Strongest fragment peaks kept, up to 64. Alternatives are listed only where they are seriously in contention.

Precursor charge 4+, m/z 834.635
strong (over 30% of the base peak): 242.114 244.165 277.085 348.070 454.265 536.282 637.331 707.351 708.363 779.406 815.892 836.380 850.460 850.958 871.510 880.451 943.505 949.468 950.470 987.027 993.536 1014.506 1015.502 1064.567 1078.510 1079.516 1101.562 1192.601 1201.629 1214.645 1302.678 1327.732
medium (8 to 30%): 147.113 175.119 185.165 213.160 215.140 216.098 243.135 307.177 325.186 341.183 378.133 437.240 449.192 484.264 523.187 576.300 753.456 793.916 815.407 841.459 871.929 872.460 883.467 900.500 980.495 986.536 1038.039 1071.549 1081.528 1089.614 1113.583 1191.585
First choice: M(ox)ETYC(cam)NSGSTDTSSVINAVTHALTAATPYTR
Match probability: 99%
Mods: oxidation on M1 and carbamidomethylation on C5
Molecular formula: C138H219N39O53S2
Bond coverage: 16 of 30
Protein match: D-beta-hydroxybutyrate dehydrogenase, mitochondrial (Bdh1, P29147)
Taxon: Rattus norvegicus
Annotation:
m/z 175.119: y(1)
m/z 277.085: b(2)
m/z 341.183: internal AATP
m/z 378.133: b(3)
m/z 523.187: b(4)-18
m/z 536.282: y(4)
m/z 637.331: y(5)
m/z 708.363: y(6)
m/z 779.406: y(7)
m/z 793.916: y(15)^2+
m/z 841.459: y(16)-18^2+
m/z 850.460: y(16)^2+
m/z 850.958: y(16)^2+ 13C
m/z 880.451: y(8)
m/z 943.505: y(18)^2+
m/z 987.027: y(19)^2+
m/z 993.536: y(9)
m/z 1064.567: y(10)
m/z 1201.629: y(11)
m/z 1302.678: y(12)

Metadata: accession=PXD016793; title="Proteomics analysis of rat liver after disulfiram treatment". The biological material was derived from Rattus norvegicus. Proteins were proteolysed with trypsin. Run on Q Exactive, fragmented with HCD.